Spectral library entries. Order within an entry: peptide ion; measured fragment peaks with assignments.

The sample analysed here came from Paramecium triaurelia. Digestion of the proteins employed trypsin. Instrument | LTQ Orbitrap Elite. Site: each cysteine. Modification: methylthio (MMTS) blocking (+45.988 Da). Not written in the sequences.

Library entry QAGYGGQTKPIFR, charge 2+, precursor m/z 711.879
136.075 [35] [imm Y]
155.081 [15]
172.107 [37] [a_2]
175.118 [31] [y_1]
183.087 [13]
200.104 [56] [b_2]
257.124 [34] [b_3]
322.187 [20] [y_2]
375.165 [33]
392.192 [22] [a_4]
403.159 [22] [b_4-NH3]
420.188 [15] [b_4]
460.182 [26] [b_5-NH3]
473.777 [20] [y_8^2]
502.288 [54] [y_9^2]
517.204 [15] [b_6-NH3]
532.324 [181] [y_4]
583.820 [43] [y_10^2]
588.798 [12]
612.330 [141] [y_11^2]
647.849 [79] [y_12^2]
660.419 [43] [y_5]
694.360 [99]
703.367 [999] [p-NH3^2]
746.310 [17] [b_8-NH3]
761.467 [63] [y_6]
889.525 [23] [y_7]
946.548 [48] [y_8]
1003.569 [145] [y_9]
1166.634 [32] [y_10]
1223.655 [101] [y_11]
1294.695 [12] [y_12]
Match probability: 99%

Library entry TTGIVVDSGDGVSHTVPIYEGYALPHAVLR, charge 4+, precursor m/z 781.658
130.085 [137]
136.076 [260] [imm Y]
143.118 [134]
157.098 [90] [internal-GV]
159.088 [70]
171.135 [180]
175.109 [342] [a_2]
183.149 [57]
185.112 [110]
199.144 [66] [internal-VV]
203.103 [308] [b_2]
242.114 [387] [b_3-H2O]
245.120 [52]
260.124 [394] [b_3]
270.181 [157] [internal-GIV]
272.159 [64] [internal-TGI]
327.202 [55]
345.213 [433] [a_4]
346.713 [281] [y_6^2]
350.134 [67] [internal-YEG]
355.197 [59] [b_4-H2O]
373.208 [337] [b_4]
403.252 [71] [y_7^2]
444.281 [70] [a_5]
454.267 [87] [b_5-H2O]
458.301 [73]
472.277 [159] [b_5]
503.252 [62] [internal-PIYE]
520.306 [47] [y_9^2]
548.817 [75] [y_10^2]
560.272 [52] [internal-PIYEG]
571.348 [53] [b_6]
613.332 [163] [y_11^2]
692.420 [999] [y_6]
694.855 [87]
799.939 [260] [y_14^2]
805.505 [217] [y_7]
813.422 [75] [y_23^3]
851.763 [196] [y_24^3]
874.906 [52]
876.540 [268] [y_8]
884.784 [345] [y_25^3]
917.807 [350] [y_26^3]
924.432 [69]
937.423 [71]
955.407 [98]
974.494 [86]
1012.044 [77] [y_18^2]
1019.469 [49]
1039.609 [79] [y_9]
1054.478 [114]
1096.625 [242] [y_10]
1153.546 [125]
1165.553 [50]
1176.111 [45] [y_22^2]
1219.625 [61] [y_23^2]
1225.669 [119] [y_11]
1264.623 [50]
1277.141 [133] [y_24^2]
1323.663 [52]
1326.670 [66] [y_25^2]
1363.687 [50]
1388.733 [93] [y_12]
1598.864 [82] [y_14]
Match probability: 99%